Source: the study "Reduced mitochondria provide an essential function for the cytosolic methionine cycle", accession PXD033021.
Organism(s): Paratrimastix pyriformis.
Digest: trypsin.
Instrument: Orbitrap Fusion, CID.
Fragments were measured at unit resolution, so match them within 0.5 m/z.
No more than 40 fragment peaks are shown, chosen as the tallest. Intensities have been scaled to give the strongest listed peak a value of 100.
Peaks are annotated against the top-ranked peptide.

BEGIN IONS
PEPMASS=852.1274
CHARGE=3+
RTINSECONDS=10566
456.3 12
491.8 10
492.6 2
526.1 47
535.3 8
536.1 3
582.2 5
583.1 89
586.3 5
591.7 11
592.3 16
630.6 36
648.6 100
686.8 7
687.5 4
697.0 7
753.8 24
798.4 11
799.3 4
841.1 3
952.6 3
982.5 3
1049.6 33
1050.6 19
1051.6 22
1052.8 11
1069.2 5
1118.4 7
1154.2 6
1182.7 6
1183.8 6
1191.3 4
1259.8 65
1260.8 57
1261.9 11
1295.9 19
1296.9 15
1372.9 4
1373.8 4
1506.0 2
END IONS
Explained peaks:
y8 952.6
y9 1049.6
y10(2+) 582.2
y11 1259.8
y11(2+) 630.6
y12 1372.9
y12(2+) 686.8
b4 586.3
b6 798.4
b7(2+) 456.3
b8 982.5
b8(2+) 491.8
b10 1182.7
b11 1295.9
b11(2+) 648.6
b12(2+) 697.0
b13 1506.0
b13(2+) 753.8
b9-H2O or b19-H2O(2+) 1051.6
b6 iso1 799.3
y9 iso1 1050.6
y11 iso1 1260.8
b11 iso1 1296.9
y12 iso1 1373.8
Proposed peptide: (tmt)-LAGDPDLASLLPIPSDGEELFR
Match probability: 0.90
Lower-ranked matches: none close
Modifications: a TMT 6/10/11-plex tag on the N-terminus
Calculated monoisotopic mass: 2553.3529 Da
Precursor mass error: +2.9 ppm
Backbone bonds with an ion: 9 of 21
Taxon: Paratrimastix pyriformis
Residues whose order the peaks leave open: L1-D4, P5-D6, S9-L10, S15-R22